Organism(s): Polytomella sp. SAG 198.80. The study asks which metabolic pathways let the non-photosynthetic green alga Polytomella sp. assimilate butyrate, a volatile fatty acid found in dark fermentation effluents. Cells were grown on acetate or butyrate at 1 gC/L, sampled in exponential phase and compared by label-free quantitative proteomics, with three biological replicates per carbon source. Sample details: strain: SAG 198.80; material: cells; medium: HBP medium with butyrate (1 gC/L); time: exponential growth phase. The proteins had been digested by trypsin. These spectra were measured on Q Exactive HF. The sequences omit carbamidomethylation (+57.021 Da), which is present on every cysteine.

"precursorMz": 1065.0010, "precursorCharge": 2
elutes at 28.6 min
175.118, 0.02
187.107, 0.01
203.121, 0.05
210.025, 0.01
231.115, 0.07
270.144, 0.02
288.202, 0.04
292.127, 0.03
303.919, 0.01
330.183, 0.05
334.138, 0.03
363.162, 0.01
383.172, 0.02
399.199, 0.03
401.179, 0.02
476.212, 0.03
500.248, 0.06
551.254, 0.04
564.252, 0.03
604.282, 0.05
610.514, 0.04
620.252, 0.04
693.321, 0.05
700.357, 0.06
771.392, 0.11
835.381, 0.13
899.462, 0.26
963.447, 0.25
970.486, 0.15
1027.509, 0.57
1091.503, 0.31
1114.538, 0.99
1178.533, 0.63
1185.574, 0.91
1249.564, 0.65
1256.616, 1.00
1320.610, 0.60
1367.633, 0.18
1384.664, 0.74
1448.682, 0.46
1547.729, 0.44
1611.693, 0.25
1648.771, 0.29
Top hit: MVVSTYQAASGAGAAAM[Oxidation]EELR
Est. probability: 99%
Calculated mass: 2127.9929 Da; Bonds covered: 11 of 20; From protein: aspartate-semialdehyde dehydrogenase (PPAR00522_LOCUS15410, A0A7S0V6D5); Neutral mass: 2127.987 Da; Residues the ladder does not order: M1-V2, S4-Y6, G11-A12, G13-A16, M17-E19
Annotated peaks:
175.118, 0.02 (y1)
187.107, 0.01 (?)
203.121, 0.05 (a2)
210.025, 0.01 (?)
231.115, 0.07 (b2)
270.144, 0.02 (?)
288.202, 0.04 (y2)
292.127, 0.03 (?)
303.919, 0.01 (?)
330.183, 0.05 (b3)
334.138, 0.03 (?)
363.162, 0.01 (int. YQA)
383.172, 0.02 (?)
399.199, 0.03 (b4-18)
401.179, 0.02 (?)
476.212, 0.03 (?)
500.248, 0.06 (b5-18)
551.254, 0.04 (?)
564.252, 0.03 (?)
604.282, 0.05 (?)
610.514, 0.04 (?)
620.252, 0.04 (?)
693.321, 0.05 (y5)
700.357, 0.06 (y6-64)
771.392, 0.11 (y7-64)
835.381, 0.13 (?)
899.462, 0.26 (?)
963.447, 0.25 (y9)
970.486, 0.15 (y10-64)
1027.509, 0.57 (y11-64)
1091.503, 0.31 (y11)
1114.538, 0.99 (y12-64)
1178.533, 0.63 (y12)
1185.574, 0.91 (y13-64)
1249.564, 0.65 (y13)
1256.616, 1.00 (y14-64)
1320.610, 0.60 (y14)
1367.633, 0.18 (?)
1384.664, 0.74 (?)
1448.682, 0.46 (y15)
1547.729, 0.44 (y16-64)
1611.693, 0.25 (?)
1648.771, 0.29 (?)